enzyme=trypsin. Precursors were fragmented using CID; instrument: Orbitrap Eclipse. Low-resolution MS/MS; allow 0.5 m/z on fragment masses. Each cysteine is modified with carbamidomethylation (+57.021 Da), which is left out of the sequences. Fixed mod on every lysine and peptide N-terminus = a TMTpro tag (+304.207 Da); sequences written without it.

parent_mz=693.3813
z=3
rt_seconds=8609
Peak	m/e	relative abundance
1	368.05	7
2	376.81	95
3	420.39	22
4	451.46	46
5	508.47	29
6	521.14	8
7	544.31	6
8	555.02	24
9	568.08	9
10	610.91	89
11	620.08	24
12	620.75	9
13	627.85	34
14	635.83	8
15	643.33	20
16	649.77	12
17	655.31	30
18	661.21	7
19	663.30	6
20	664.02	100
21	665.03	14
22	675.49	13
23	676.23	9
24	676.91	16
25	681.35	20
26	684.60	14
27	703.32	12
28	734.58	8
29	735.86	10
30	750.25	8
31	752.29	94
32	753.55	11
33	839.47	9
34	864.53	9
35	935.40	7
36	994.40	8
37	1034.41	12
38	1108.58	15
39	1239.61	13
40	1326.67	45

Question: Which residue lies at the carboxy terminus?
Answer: Lysine [K].

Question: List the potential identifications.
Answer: FWIIEDMSPFGK
Confidence: confident, 99%

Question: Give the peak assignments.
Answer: 376.81 is y4++, 420.39 is y5++, 451.46 is y1, 508.47 is y2, 555.02 is b6++, 620.75 is b7++, 655.31 is y3, 664.02 is b8++, 703.32 is b9-H2O++, 752.29 is y4, 839.47 is y5, 864.53 is b4, 1108.58 is b6, 1239.61 is b7, 1326.67 is b8

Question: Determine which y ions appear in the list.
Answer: y1, y2, y3, y4 and y5.

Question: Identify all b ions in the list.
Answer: b4, b6, b7 and b8.

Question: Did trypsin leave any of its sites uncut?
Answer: Zero.